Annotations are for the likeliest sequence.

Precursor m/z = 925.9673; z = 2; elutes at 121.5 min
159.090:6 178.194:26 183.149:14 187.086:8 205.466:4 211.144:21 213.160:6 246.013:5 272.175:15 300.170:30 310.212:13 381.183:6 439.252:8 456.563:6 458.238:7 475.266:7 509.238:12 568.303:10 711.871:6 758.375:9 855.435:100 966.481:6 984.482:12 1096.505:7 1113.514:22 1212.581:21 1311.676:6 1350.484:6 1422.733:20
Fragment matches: -
Call: none found

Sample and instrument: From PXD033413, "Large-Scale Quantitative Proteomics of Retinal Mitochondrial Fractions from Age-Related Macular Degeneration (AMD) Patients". Taxon: Homo sapiens. Experimental condition: material: retinal pigment epithelium, organelle-enriched fraction; clinical group: early AMD (Minnesota Grading System stage 2). enzyme=trypsin. What were the spectra measured on? Orbitrap Fusion Lumos.